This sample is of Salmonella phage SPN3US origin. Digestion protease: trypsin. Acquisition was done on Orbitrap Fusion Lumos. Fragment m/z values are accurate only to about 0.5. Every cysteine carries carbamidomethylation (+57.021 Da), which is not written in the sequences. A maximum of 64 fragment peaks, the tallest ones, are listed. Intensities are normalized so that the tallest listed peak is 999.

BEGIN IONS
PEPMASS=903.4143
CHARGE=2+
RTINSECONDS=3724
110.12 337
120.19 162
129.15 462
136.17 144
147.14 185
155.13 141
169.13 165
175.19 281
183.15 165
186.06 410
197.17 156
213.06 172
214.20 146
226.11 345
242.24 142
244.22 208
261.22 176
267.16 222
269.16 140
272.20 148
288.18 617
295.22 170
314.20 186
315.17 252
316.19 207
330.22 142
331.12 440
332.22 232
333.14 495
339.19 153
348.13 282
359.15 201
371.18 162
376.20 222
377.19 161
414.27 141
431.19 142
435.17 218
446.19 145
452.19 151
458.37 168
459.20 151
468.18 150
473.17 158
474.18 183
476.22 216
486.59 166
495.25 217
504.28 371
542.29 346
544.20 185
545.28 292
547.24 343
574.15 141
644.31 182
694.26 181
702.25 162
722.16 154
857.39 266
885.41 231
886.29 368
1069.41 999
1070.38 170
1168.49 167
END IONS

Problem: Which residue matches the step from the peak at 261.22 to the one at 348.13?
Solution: Gap of 86.91 observed, consistent with residue mass 87.03 for serine (S).

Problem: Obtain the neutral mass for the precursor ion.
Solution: 1804.814 Da, the result of (m/z minus 1.00728) times 2.

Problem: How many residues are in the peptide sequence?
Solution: 16 residues in total.

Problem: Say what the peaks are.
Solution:
| m/z | ion |
|---|---|
| 147.14 | y1 +K |
| 261.22 | y2 +N |
| 348.13 | y3 +S |
| 476.22 | y4 +Q |
| 547.24 | y5 +A |
| 694.26 | y6 +F |
| 857.39 | y7 +Y |
| 1069.41 | y9 +PD |
| 1168.49 | y10 +V |
| 186.06 | b2 +AN |
| 333.14 | b3 +M[Oxidation] |
| 129.15 | y1-18 |
| 331.12 | y3-17 |
| 169.13 | b2-17 |
| 315.17 | b3-18 |
| 452.19 | a4 |
| 120.19 | F immonium |
| 136.17 | Y immonium |
| 1070.38 | y9 iso1 |

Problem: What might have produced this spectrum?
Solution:
* ANM[Oxidation]FGTVPDYFAQSNK [firm]

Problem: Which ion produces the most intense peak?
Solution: At m/z 1069.41: y9, corresponding to the last 9 residues (PDYFAQSNK), charge 1+.

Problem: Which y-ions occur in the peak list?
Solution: y1, y2, y3, y4, y5, y6, y7, y9 and y10.